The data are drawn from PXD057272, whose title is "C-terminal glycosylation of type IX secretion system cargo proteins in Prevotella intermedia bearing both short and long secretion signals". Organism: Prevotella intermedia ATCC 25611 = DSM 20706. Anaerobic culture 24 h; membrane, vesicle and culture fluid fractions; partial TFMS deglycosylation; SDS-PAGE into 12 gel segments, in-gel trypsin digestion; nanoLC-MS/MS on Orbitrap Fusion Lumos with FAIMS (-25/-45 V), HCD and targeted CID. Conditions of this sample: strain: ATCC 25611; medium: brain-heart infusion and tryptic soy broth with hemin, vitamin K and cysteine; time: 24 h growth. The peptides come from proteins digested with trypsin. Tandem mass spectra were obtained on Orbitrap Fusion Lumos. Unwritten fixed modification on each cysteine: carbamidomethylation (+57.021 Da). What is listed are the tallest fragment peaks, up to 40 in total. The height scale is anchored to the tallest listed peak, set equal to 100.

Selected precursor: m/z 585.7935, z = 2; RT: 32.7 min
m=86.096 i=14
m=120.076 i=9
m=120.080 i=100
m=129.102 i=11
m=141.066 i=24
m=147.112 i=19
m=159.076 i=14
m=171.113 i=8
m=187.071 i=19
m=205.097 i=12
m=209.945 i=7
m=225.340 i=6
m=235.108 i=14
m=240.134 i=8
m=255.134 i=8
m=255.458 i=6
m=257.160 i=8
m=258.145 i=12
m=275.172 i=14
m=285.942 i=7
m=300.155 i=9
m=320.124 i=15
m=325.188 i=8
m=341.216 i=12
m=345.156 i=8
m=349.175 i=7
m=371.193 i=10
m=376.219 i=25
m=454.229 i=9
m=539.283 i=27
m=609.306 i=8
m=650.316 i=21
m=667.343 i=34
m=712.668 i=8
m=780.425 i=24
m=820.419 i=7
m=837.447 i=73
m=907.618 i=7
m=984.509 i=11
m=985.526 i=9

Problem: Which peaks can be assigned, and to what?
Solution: 86.096 immonium L/I; 120.080 immonium F; 129.102 y1-H2O; 147.112 y1; 159.076 a2; 171.113 int(GL); 187.071 b2; 205.097 int(FG); 257.160 y2-H2O; 258.145 y2-NH3; 275.172 y2; 320.124 int(DFG); 376.219 y3; 539.283 y4; 650.316 y5-NH3; 667.343 y5; 780.425 y6; 820.419 y7-NH3; 837.447 y7; 984.509 y8

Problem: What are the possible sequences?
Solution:
  ADFGLQYTQK [99%]